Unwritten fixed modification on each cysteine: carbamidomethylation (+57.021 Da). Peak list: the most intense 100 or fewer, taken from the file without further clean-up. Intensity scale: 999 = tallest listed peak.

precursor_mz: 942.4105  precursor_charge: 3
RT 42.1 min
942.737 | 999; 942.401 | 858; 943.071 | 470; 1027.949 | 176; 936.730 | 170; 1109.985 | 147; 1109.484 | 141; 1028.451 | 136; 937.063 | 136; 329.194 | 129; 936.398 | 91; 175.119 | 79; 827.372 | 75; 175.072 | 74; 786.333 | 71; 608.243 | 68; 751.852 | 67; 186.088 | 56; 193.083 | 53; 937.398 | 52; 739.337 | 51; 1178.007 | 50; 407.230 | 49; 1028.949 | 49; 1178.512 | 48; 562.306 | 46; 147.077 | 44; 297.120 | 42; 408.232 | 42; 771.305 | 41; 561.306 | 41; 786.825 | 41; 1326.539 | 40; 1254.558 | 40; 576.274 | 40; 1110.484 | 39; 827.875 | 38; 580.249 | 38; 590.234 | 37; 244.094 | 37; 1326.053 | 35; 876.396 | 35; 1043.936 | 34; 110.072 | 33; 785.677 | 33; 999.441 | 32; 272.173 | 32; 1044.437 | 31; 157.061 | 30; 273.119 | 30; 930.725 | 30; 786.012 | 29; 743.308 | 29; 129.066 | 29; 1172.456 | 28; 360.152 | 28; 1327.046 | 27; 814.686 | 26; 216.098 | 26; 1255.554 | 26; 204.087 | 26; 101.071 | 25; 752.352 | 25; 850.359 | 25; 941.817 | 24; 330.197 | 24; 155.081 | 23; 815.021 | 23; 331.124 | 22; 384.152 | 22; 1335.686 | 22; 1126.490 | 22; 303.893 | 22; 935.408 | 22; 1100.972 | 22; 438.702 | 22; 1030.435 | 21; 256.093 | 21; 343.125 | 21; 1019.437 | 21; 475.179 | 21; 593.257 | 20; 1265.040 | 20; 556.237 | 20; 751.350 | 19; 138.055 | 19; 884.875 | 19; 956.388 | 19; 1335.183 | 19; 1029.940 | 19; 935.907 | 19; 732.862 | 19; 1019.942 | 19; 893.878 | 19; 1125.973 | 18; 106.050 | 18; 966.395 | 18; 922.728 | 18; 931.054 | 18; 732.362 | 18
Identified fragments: y1+ +R at 175.119 | y5+ at 576.274 | y6+ +Y at 739.337 | y7+ +H at 876.396 | y7++ at 438.702 | y9+ +SY at 1126.490 | y10+ +Q at 1254.558 | y13++ +RQD at 827.372 | y15++ +TD at 935.408 | y16++ +Q at 999.441 | y17++ +G at 1027.949 | y18++ +Y at 1109.484 | y19++ +H at 1178.007 | y21++ +SS at 1265.040 | b3+ +[Gln->pyro-Glu]-QGQ at 297.120 | b4+ +S at 384.152 | b6+ +SH at 608.243 | b7+ +Y at 771.305 | b9+ +GQ at 956.388 | b11+ +TD at 1172.456 | b14++ +RQD at 786.333 | b15++ +Q at 850.359 | b16++ +S at 893.878 | b18++ +YH at 1043.936 | b23++ at 1326.053 | y2-NH3+ at 273.119 | y17-NH3++ at 1019.437 | y18-NH3++ at 1100.972 | b6-H2O+ at 590.234 | b17-H2O++ at 966.395 | a6+ at 580.249 | a7+ at 743.308 | parent-H2O+++ at 936.398 | parent+++ at 942.401 | internal SS-CO at 147.077 | internal SS-H2O at 157.061 | internal SS at 175.072 | internal GQ at 186.088 | internal QS at 216.098 | internal QD at 244.094 | internal DQS at 331.124 | internal GQSS at 360.152 | imm Q at 101.071 | imm H at 110.072 | y13++ M+1 at 827.875 | y15++ M+1 at 935.907 | parent-H2O+++ M+1 at 936.730 | parent-H2O+++ M+2 at 937.063 | parent-H2O+++ M+3 at 937.398 | parent+++ M+1 at 942.737 | parent+++ M+2 at 943.071 | y17-NH3++ M+1 at 1019.942 | y17++ M+1 at 1028.451 | y17++ M+2 at 1028.949 | b18++ M+1 at 1044.437 | y18++ M+1 at 1109.985 | y18++ M+2 at 1110.484 | y19++ M+1 at 1178.512 | y10+ M+1 at 1255.554
Possible peptides:
  [Gln->pyro-Glu]-QGQSSHYGQTDRQDQSYHYGQTDR (0.90)
Modifications: cyclisation to pyroglutamate on the N-terminus
Mass error: +9.7 ppm
Bond coverage: 15 of 23
Protein match: Repetin (RPTN, Q6XPR3)
Location: 289-312
Taxon: Homo sapiens
Measured neutral mass: 2824.210 Da

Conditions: Organism: Homo sapiens. Enzyme: trypsin. Fragmentation was done with HCD.